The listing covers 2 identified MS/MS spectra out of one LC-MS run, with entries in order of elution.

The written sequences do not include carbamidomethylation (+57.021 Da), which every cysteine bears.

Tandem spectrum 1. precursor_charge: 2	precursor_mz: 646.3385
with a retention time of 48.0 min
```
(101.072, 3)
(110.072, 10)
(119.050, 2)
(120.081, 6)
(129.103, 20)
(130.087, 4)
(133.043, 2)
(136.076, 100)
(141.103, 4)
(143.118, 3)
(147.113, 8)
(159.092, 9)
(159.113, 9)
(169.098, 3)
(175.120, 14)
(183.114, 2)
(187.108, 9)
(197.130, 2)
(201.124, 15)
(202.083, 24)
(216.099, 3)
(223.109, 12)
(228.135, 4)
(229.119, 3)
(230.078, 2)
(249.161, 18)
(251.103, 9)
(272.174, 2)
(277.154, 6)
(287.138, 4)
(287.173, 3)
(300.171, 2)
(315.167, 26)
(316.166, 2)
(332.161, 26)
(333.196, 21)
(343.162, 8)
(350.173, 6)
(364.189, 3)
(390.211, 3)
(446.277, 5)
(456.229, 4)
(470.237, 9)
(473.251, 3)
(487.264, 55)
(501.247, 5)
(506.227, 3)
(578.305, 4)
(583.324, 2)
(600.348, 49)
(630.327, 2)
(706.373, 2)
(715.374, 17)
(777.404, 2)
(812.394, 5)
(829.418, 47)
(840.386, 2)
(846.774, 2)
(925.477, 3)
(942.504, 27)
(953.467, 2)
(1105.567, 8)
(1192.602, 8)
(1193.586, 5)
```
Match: VSYLNDLPSQR - firm
Precursor error: +4.4 ppm
Explained intensity: 75%
Backbone bonds with an ion: 9 of 10
Ion assignments:
101.072: Imm-Q
136.076: Imm-Y
159.113: a2
169.098: b2-H2O
175.120: y1
187.108: b2
201.124: int. DL-CO
202.083: int. ND-CO
216.099: int. SQ
223.109: int. SY-CO
228.135: int. LN
229.119: int. DL
230.078: int. ND
249.161: int. YL-CO
251.103: int. SY
277.154: int. YL
332.161: b3-H2O
343.162: int. LND
350.173: b3
364.189: int. SYL
390.211: y3
470.237: y4-NH3
487.264: y4
506.227: int. YLND
583.324: y5-NH3
600.348: y5
715.374: y6
812.394: y7-NH3
829.418: y7
925.477: y8-NH3
942.504: y8
1105.567: y9
1192.602: y10

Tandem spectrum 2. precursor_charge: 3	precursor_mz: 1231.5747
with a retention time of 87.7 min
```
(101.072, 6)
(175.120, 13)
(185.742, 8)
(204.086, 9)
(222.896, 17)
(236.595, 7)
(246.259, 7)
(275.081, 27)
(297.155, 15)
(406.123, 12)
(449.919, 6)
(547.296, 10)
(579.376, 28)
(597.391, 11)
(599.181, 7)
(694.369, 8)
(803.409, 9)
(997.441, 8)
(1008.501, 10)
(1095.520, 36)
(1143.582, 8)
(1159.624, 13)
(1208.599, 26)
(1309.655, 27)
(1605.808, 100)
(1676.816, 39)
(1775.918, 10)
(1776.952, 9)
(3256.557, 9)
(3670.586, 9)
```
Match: CNMENVDAMGVHTGDSVVVAPAQTLSNAEFQMLR via the M+1 peak - good
Explained intensity: 69%
Backbone bonds with an ion: 12 of 33
Ion assignments:
101.072: Imm-Q
175.120: y1
275.081: b2
297.155: int. PAQ
406.123: b3
547.296: y4
694.369: y5
803.409: y14^2
1008.501: y8
1095.520: y9
1208.599: y10
1309.655: y11
1605.808: y14
1676.816: y15
1775.918: y16

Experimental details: Material from Homo sapiens was analysed. The fragmentation method was HCD.